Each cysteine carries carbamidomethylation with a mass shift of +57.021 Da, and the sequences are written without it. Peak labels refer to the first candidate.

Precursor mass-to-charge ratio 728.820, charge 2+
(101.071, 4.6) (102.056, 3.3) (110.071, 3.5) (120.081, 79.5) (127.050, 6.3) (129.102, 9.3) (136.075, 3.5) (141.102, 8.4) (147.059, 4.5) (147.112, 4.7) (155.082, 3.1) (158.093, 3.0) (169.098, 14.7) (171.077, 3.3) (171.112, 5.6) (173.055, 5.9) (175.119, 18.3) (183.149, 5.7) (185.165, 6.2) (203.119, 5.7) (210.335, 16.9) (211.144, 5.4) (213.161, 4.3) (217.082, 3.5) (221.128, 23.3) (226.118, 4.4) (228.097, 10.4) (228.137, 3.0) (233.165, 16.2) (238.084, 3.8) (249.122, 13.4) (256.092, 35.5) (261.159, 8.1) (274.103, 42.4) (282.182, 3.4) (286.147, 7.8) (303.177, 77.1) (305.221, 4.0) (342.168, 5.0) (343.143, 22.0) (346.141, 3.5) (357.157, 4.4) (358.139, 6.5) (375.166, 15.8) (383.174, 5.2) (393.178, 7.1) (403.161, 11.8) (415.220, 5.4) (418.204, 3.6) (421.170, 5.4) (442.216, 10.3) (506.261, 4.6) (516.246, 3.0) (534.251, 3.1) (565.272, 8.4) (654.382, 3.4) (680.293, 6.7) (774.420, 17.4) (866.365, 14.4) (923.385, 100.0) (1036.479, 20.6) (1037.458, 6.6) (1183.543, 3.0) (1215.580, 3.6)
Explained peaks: y1 at 175.119 | y2 at 303.177 | y3 at 418.204 | y4 at 565.272 | y5 at 680.293 | y7 at 866.365 | y8 at 923.385 | y9 at 1036.479 | y10 at 1183.543 | b2 at 173.055 | b3 at 274.103 | b4 at 421.170 | b5 at 534.251 | y1-NH3 at 158.093 | y2-NH3 at 286.147 | b3-H2O at 256.092 | b4-H2O at 403.161 | b5-H2O at 516.246 | a4 at 393.178 | a5 at 506.261 | int LG at 171.112 | int DT at 217.082 | int TF-CO at 221.128 | int FL-CO at 233.165 | int TF at 249.122 | int FL at 261.159 | immonium Q at 101.071 | immonium E at 102.056 | immonium F at 120.081
Suggested sequence: GDTFLGGEDFDQR - secure
PTMs: none
Theoretical neutral mass: 1455.6266 Da
Share of listed intensity explained: 69%
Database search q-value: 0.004
Organism: Cupriavidus necator
Precursor neutral mass: 1455.625 Da
Residues the ladder does not order: G1-D2, G7-E8

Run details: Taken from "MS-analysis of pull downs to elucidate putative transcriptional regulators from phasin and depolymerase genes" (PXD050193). The sample is from Cupriavidus necator H16. The sample: strain: Re2058/pCB113 (derived from H16); material: promoter pull-down eluate from crude protein extract; medium: mineral salts medium with canola oil and urea; treatment: promoter DNA pull-down. Peptides were produced with trypsin as the protease. The mass spectrometer used for acquisition was Q Exactive HF. Processing: isotope clusters collapsed and converted to charge 1; other peaks left as measured.